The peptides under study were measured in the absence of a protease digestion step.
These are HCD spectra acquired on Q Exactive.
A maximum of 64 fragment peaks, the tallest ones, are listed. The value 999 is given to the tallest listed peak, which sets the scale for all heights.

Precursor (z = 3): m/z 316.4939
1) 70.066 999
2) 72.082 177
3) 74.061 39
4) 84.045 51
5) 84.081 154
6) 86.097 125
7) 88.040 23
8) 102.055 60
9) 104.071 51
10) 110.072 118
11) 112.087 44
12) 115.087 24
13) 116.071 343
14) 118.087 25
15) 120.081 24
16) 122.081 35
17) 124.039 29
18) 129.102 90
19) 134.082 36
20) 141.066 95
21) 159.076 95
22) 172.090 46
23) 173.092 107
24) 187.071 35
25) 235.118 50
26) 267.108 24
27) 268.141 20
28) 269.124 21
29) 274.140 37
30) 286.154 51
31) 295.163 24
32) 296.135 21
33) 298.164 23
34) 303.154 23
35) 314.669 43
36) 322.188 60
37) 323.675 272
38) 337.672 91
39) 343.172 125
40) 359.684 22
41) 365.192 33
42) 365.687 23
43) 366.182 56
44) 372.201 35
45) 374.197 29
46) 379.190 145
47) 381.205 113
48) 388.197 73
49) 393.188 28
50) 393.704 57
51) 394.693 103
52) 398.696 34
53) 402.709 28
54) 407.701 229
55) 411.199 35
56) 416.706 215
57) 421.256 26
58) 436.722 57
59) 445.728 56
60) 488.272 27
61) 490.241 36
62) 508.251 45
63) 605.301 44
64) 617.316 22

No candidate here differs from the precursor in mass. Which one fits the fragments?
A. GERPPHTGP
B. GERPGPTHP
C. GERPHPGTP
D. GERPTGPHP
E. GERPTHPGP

Candidate A, GERPPHTGP. b and y ions matched to peaks: 15 for A, 10 for B, 13 for C, 10 for D and 12 for E.

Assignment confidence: firm, 99%
Marked peaks: 70.066 [P immonium] | 74.061 [T immonium] | 84.045 [E-H2O immonium] | 102.055 [E immonium] | 110.072 [H immonium] | 112.087 [R-NH3 immonium] | 116.071 [y1] | 159.076 [a2] | 172.090 [b3²⁺] | 173.092 [y2] | 187.071 [b2] | 235.118 [internal PH] | 274.140 [y3] | 296.135 [internal HTG] | 303.154 [y6²⁺] | 337.672 [b6²⁺] | 343.172 [b3] | 372.201 [y7-H2O²⁺] | 379.190 [b7-H2O²⁺] | 381.205 [y7²⁺] | 388.197 [b7²⁺] | 393.188 [y4-H2O] | 407.701 [b8-H2O²⁺] | 411.199 [y4] | 416.706 [b8²⁺] | 436.722 [y8-H2O²⁺] | 445.728 [y8²⁺] | 488.272 [internal RPPH] | 490.241 [y5-H2O] | 508.251 [y5] | 605.301 [y6]